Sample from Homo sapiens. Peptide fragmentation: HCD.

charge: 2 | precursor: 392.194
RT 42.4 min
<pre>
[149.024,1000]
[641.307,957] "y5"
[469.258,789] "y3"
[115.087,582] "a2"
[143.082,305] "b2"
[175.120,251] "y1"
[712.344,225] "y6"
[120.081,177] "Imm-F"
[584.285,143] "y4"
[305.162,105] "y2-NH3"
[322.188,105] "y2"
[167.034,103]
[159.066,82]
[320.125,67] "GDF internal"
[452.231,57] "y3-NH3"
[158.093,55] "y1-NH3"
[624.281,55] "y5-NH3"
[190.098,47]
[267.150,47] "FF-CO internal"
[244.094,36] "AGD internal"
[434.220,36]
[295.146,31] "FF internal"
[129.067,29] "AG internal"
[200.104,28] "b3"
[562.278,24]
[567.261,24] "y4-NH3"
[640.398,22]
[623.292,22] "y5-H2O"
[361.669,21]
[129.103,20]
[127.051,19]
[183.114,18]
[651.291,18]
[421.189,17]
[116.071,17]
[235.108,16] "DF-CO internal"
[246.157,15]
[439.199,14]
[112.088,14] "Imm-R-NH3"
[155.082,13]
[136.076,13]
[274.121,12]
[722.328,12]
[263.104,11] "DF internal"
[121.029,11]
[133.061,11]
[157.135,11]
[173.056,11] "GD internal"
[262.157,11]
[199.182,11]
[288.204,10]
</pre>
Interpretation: AAGDFFR
Estimated confidence: 99%
Formula: C36H50N10O10; Calculated mass: 782.3711 Da; Explained intensity: 72%; Source protein: Probable bifunctional dTTP/UTP pyrophosphatase/methyltransferase protein (ASMTL, O95671); Location: 506-512; Measured neutral mass: 782.373 Da; Stretches of unproven order: none